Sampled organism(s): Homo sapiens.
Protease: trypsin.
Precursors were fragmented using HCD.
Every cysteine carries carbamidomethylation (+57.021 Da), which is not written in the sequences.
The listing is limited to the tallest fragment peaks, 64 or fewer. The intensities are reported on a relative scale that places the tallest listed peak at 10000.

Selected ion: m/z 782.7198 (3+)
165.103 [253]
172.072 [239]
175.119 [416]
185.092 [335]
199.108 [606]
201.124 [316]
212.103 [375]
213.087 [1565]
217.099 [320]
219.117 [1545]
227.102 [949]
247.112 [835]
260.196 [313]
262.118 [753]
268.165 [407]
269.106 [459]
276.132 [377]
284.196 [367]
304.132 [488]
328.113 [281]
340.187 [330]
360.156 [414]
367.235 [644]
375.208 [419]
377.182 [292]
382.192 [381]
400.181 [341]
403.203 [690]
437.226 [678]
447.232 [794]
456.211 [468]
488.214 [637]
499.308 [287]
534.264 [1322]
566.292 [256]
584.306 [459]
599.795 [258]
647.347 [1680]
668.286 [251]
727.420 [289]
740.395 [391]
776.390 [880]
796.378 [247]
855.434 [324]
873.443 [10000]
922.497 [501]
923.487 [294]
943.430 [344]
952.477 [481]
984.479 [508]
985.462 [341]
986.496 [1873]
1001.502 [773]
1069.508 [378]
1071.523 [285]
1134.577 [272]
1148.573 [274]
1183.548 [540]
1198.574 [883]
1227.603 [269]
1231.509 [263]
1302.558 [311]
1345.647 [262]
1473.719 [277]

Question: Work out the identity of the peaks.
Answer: [(175.119, "y1 +R"), (447.232, "y5"), (534.264, "y6 +S"), (647.347, "y7 +L"), (776.390, "y8 +E"), (873.443, "y9 +P"), (437.226, "y9^2"), (1001.502, "y10 +Q"), (1148.573, "y11 +F"), (247.112, "b2 +M(ox)V"), (304.132, "b3 +G"), (403.203, "b4 +V"), (727.420, "b7 +KPV"), (986.496, "b10 +GSD"), (1198.574, "b12 +PD"), (599.795, "b12^2"), (1345.647, "b13 +F"), (1473.719, "b14 +Q"), (855.434, "y9-18"), (984.479, "y10-17"), (922.497, "b10-64"), (1134.577, "b12-64"), (219.117, "a2"), (375.208, "a4"), (185.092, "internal DP-28"), (199.108, "internal PE-28"), (201.124, "internal LS"), (213.087, "internal DP"), (227.102, "internal PE"), (328.113, "internal DPD"), (340.187, "internal PEL"), (360.156, "internal PDF"), (456.211, "internal PVGSD"), (488.214, "internal PDFQ")]

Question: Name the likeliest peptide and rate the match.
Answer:
1) M(ox)VGVKPVGSDPDFQPELSGAGSR (confidence 0.99)

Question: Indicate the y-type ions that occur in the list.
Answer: y1, y5, y6, y7, y8, y9, y10 and y11.

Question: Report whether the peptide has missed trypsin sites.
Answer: None present.

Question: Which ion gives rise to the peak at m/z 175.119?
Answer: The ion y1 accounts for m/z 175.119: the last residue (R), charge 1+.

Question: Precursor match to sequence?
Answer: Referenced to the computed m/z of 782.7180, the error is +2.3 ppm.